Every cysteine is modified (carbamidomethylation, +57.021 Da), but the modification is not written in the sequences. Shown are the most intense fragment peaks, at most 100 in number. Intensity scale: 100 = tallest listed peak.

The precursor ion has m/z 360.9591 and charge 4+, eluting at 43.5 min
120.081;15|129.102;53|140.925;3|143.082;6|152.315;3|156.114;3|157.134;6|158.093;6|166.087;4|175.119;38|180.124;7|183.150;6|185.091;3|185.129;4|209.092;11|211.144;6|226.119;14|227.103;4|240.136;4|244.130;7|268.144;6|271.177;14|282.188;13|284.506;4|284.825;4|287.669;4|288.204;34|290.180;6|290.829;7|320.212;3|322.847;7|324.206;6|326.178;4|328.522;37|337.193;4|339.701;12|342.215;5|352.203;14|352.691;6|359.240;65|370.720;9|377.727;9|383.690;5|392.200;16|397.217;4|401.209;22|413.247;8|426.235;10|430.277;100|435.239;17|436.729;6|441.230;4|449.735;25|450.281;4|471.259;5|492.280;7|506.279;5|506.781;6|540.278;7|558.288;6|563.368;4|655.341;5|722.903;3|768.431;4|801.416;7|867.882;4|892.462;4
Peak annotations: 175.119 y1 +R, 288.204 y2 +L, 359.240 y3 +A, 180.124 y3 2+, 430.277 y4 +A, 244.130 b2 +DK, 558.288 b5 +GKE, 801.416 b7 +KD, 401.209 b7 2+, 449.735 b8 2+ +P, 506.279 b9 2+ +L, 158.093 y1-NH3, 271.177 y2-NH3, 342.215 y3-NH3, 413.247 y4-NH3, 226.119 b2-H2O, 227.103 b2-NH3, 540.278 b5-H2O, 392.200 b7-H2O 2+, 143.082 int. AA, 157.134 int. LA-CO, 183.150 int. PL-CO, 185.129 int. LA, 211.144 int. PL, 506.781 b9 2+ M+1
Best match: DKGKEKDPLAALR
Posterior probability: 0.95
Modified residues: none; Monoisotopic mass: 1439.8096 Da; Mass error: -1.6 ppm; Matched intensity: 56%; Bonds covered: 8 of 12; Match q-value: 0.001

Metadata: Enzyme: Asp-N. MS2 spectra: HCD, acquired on Orbitrap Exploris 480.